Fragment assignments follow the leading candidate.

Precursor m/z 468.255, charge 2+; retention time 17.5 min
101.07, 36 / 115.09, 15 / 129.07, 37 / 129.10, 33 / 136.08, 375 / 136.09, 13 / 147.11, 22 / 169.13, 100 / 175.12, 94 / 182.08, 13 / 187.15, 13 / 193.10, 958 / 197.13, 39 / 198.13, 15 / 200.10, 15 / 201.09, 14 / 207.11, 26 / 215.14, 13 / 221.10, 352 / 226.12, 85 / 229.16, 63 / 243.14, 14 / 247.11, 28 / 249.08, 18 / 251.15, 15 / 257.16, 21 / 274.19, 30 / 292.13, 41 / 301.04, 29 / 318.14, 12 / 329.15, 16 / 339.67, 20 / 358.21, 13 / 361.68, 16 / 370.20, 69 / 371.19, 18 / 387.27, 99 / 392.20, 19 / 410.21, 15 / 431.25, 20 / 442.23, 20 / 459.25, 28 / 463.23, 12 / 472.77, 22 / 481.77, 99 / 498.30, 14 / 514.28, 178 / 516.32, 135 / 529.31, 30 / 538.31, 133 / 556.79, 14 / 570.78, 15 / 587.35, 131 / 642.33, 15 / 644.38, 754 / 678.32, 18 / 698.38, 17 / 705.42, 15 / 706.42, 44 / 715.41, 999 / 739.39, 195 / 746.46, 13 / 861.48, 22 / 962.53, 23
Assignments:
715.41	y7
193.10	a2
644.38	y6
136.08	Y immonium
221.10	b2
516.32	y4
587.35	y5
387.27	y3
175.12	y1
292.13	b3
129.07	int AG
101.07	int AG-CO
274.19	y2
459.25	prec-H2O++
257.16	y2-NH3
371.19	int GAEL
698.38	y7-NH3
329.15	int AGAE
200.10	int AGA
201.09	int AE
243.14	int EL
498.30	y4-H2O
358.21	y7++
215.14	int EL-CO
Peptide call: GYAGAELVR (99%)
Modified residues: none; Theoretical neutral mass: 934.4872 Da; Share of listed intensity explained: 73%; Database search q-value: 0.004; Precursor neutral mass: 934.495 Da; Termini: one end was not made by the enzyme; Stretches of unproven order: G1-Y2

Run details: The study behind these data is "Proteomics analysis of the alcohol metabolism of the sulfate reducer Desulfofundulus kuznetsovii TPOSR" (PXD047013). The sample derives from Desulfofundulus sp. TPOSR. The sample: strain: TPOSR (DSM 110707); genome: GCF_011393055.1; material: cells; treatment: methanol (20 mM) as electron donor; time: mid-exponential phase. The peptides come from proteins digested with trypsin. Spectra were recorded on Orbitrap Exploris 480 using HCD fragmentation.